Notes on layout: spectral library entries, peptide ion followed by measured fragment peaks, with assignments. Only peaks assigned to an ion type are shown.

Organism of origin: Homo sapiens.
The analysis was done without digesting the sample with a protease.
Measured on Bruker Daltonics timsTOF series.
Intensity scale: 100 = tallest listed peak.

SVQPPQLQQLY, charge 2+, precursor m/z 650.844
295.158	7	y2+
315.160	11	b3+
323.167	9	QPP internal
405.212	4	y3-H2O+
412.215	4	b4+
436.249	10	PPQL internal
483.286	5	LQQL internal
509.269	4	b5+
564.311	22	PPQLQ internal
595.316	8	PQLQQ internal
637.320	15	b6+
638.332	8	b6+ 13C
664.372	4	y5+
692.365	45	PPQLQQ internal
750.408	22	b7+
872.441	4	y7-NH3+
878.468	19	b8+
889.471	16	y7+
969.505	19	y8-NH3+
986.525	100	y8+
1006.526	43	b9+
1102.569	4	b10-NH3+
1119.611	10	b10+
Est. probability: 0.99

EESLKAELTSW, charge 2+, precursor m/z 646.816
231.099	27	a2+
292.123	41	y2+
328.106	27	b3-H2O+
329.180	44	KAE internal
640.331	40	b6-H2O+
769.383	48	b7-H2O+
787.380	100	b7+
834.405	47	y7+
872.466	36	a8+
882.448	31	b8-H2O+
900.460	44	b8+
984.507	27	b9-NH3+
1001.507	91	b9+
1034.535	82	y9+
Est. probability: 0.99

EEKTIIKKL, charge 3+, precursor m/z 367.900
260.192	27	y2+
371.252	25	y3-NH3+
387.185	14	b3+
388.286	63	y3+
470.220	100	b4-H2O+
472.265	14	EKTI internal
488.230	18	b4+
501.373	53	y4+
551.336	39	parent++
583.305	70	b5-H2O+
715.507	19	y6+
953.538	18	b8-NH3+
970.572	39	b8+
Est. probability: 0.99

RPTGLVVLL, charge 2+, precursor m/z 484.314
245.184	2	y2+
412.232	1	b4+
497.309	3	a5+
525.309	17	b5+
596.383	17	a6+
624.379	62	b6+
695.454	52	a7+
723.448	100	b7+
808.536	14	a8+
836.532	25	b8+
Est. probability: 0.99

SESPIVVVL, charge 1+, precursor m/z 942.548
298.170	11	SPI internal
304.109	6	b3+
310.208	21	PIV internal
383.150	8	b4-H2O+
397.236	17	SPIV internal
401.162	11	b4+
409.274	26	PIVV internal
486.249	16	a5+
514.245	40	b5+
585.319	29	a6+
595.307	51	b6-H2O+
613.314	100	b6+
639.439	20	y6+
684.387	22	a7+
694.373	41	b7-H2O+
712.383	93	b7+
783.459	7	a8+
793.440	18	b8-H2O+
811.453	39	b8+
Est. probability: 0.99